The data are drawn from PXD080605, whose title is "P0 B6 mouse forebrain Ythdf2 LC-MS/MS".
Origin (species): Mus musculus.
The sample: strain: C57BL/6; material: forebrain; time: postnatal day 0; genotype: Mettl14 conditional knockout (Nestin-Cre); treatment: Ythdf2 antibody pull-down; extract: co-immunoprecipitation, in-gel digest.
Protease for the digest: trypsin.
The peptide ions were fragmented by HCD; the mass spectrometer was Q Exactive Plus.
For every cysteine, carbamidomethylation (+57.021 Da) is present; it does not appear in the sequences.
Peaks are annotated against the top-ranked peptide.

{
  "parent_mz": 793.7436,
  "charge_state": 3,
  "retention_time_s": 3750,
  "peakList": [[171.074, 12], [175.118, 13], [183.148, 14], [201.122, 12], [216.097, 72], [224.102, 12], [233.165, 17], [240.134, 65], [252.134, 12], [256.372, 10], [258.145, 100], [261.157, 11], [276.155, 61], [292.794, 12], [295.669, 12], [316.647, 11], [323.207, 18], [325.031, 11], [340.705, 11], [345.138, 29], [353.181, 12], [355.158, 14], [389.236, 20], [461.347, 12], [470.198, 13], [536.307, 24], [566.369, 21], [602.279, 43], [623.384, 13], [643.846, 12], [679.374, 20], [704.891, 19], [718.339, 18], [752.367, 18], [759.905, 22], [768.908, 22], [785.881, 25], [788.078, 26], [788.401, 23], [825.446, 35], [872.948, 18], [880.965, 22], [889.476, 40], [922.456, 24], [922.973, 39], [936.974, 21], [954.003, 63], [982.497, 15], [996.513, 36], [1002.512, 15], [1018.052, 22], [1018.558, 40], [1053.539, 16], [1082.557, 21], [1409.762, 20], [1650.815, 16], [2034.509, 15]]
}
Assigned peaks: y2 = 276.155, y3 = 389.236, y4 = 536.307, y12²⁺ = 704.891, y13²⁺ = 768.908, y14²⁺ = 825.446, y15²⁺ = 889.476, y16²⁺ = 954.003, y17²⁺ = 1018.052, y18²⁺ = 1082.557, b2 = 216.097, b3 = 345.138, b5 = 602.279, b15²⁺ = 872.948, b16²⁺ = 922.456, y2-H2O = 258.145, y13-H2O²⁺ = 759.905, y15-NH3²⁺ = 880.965, precursor-NH3³⁺ = 788.078, FI-CO internal = 233.165, FI internal = 261.157, y17²⁺ iso1 = 1018.558
Match: TNEKEQLQGLNDRFAVFIEK - 99%
Modifications: none; Formula: C105H167N29O34; Monoisotopic mass: 2378.2230 Da; Precursor mass error: -5.9 ppm; Backbone bonds with an ion: 11 of 19; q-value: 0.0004; Taxon: Mus musculus